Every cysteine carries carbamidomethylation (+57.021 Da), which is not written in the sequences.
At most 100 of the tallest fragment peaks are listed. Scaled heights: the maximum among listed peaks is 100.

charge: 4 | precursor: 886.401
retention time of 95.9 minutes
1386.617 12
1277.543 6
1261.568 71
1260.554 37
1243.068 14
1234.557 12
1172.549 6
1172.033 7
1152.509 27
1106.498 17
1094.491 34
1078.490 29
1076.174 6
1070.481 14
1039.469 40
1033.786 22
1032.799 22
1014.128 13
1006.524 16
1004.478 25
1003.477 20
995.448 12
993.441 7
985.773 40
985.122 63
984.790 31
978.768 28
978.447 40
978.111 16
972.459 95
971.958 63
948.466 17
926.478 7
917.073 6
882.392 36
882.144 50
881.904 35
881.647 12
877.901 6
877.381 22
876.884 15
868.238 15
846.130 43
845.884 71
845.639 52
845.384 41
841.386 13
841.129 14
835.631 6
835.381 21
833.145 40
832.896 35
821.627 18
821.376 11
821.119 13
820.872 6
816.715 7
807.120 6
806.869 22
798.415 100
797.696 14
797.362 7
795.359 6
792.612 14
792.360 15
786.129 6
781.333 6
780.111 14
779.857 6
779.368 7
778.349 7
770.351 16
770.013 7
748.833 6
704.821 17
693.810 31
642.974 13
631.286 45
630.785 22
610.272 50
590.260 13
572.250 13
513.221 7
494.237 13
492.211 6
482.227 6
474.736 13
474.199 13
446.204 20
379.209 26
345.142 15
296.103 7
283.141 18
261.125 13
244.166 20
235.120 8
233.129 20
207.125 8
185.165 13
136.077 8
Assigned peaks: y5 (513.22) | y6 (610.27) | y8 (795.36) | y12 (1152.51) | y14 (1386.62) | y14++ (693.81) | y21++ (993.44) | y24+++ (770.01) | y30+++ (984.79) | y32+++ (1032.80) | y33++++ (806.87) | y34+++ (1094.49) | y34++++ (821.12) | y35++++ (845.38) | b2 (261.13) | b4 (446.20) | b6 (590.26) | b12 (1234.56) | b22++ (1078.49) | b24+++ (797.36) | b26+++ (835.38) | b30+++ (978.11) | b6-H2O (572.25) | b15-NH3++ (770.35) | a2 (233.13) | prec-H2O++++ (881.65) | prec-NH3++++ (881.90) | internal-PGQ (283.14) | internal-PPQGGG (494.24) | imm. Y (136.08) | b24+++ isotope (797.70) | y33++++ isotope (807.12) | y34++++ isotope (821.38) | y34++++ 2nd isotope (821.63) | y35++++ isotope (845.64) | y35++++ 2nd isotope (845.88) | y35++++ 3rd isotope (846.13) | b30+++ isotope (978.45) | y30+++ isotope (985.12)
Best match: YPGQGSPGGNRYPPQGGGGWGQPHGGGWGQPHGGGW isolated at M+1 - 0.85
Monoisotopic mass: 3540.5634 Da; Intensity explained: 41%; Protein: Major prion protein (PRNP, P04156); Residues: 38-73; Species: Homo sapiens

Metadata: The material is from Homo sapiens. The study compares the secreted proteins (secretome) of parental MDA-MB-231 breast cancer cells and a bone-tropic subclone (1833). Both were grown under normoxia or hypoxia for 24 h. Conditioned media were analysed by label-free proteomics (two repeats) and by SILAC with standard and reverse labelling (two repeats). The data were collected using HCD fragmentation.